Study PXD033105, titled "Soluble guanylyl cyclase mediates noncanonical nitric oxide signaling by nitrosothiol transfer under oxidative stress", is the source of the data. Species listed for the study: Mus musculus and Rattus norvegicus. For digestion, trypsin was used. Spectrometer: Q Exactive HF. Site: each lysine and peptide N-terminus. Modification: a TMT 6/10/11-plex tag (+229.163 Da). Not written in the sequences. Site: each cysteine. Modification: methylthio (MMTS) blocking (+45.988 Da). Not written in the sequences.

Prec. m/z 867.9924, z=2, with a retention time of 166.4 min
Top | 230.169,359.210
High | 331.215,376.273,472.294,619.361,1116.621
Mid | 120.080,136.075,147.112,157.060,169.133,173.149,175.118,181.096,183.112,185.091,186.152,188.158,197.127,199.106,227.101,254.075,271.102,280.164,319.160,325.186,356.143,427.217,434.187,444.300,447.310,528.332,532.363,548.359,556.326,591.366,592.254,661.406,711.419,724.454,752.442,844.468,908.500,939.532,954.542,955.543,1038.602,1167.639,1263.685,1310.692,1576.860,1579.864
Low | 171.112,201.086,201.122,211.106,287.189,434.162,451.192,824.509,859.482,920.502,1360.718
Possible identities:
1. ELFPVQMEGVK | 99%
PTMs: only the fixed ones; Elemental formula: C74[13C]8H133N15[15N]2O21S; Theoretical neutral mass: 1733.9792 Da; Precursor error: -5.1 ppm; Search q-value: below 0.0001
Marked peaks: y1 376.27 | y3 532.36 | y4 661.41 | y6 920.50 | y8 1116.62 | y9 1263.69 | b1 359.21 | b2 472.29 | b3 619.36 | a1 331.22 | a2 444.30 | a3 591.37 | prec-NH3^2 859.48 | int(PVQ) 325.19 | imm(F) 120.08 | cleaved tag 230.17